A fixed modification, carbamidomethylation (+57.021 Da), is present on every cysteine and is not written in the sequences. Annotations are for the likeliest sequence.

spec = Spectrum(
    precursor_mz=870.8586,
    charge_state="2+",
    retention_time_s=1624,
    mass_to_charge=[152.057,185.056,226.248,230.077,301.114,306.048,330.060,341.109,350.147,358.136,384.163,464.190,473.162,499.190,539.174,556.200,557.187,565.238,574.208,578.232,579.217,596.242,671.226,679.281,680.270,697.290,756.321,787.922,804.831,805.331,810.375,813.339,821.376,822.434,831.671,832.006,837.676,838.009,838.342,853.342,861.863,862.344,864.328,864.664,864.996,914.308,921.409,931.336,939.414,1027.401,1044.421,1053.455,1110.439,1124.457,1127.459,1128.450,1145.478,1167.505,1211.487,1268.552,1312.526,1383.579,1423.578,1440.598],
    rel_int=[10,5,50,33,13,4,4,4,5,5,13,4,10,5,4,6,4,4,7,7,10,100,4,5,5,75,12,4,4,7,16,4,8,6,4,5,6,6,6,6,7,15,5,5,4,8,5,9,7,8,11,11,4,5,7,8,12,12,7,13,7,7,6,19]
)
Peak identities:
* 384.163 = y3
* 499.190 = y4
* 596.242 = y5
* 697.290 = y6
* 810.375 = y7
* 939.414 = y8
* 1053.455 = y9
* 1167.505 = y10
* 1268.552 = y11
* 1383.579 = y12
* 1440.598 = y13
* 756.321 = y14^2+
* 230.077 = b2
* 301.114 = b3
* 358.136 = b4
* 473.162 = b5
* 574.208 = b6
* 931.336 = b9
* 1044.421 = b10
* 1145.478 = b11
* 804.831 = b15^2+
* 578.232 = y5-H2O
* 579.217 = y5-NH3
* 679.281 = y6-H2O
* 680.270 = y6-NH3
* 921.409 = y8-H2O
* 1423.578 = y13-NH3
* 341.109 = b4-NH3
* 556.200 = b6-H2O
* 557.187 = b6-NH3
* 671.226 = b7-NH3
* 914.308 = b9-NH3
* 1027.401 = b10-NH3
* 1127.459 = b11-H2O
* 1128.450 = b11-NH3
* 862.344 = prec-NH3^2+
* 350.147 = int(PDH)
* 464.190 = int(PDHN)
* 805.331 = b15^2+ M+1
Proposed peptide: NN(deam)AGDTNNEITPDHNN - 75% / N(deam)NAGDTNNEITPDHNN - 20%
Observed mass: 1739.703 Da

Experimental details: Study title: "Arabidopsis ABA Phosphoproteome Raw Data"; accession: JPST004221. Material from Arabidopsis thaliana was analysed. Conditions of this sample: strain: Col-0; genotype: wild type; material: shoot; treatment: abscisic acid (ABA); dose: 50 µM; time: 90 min; extract: phosphopeptide enrichment (HAMMOC). The protease used was trypsin. Run on Q Exactive, fragmented with HCD.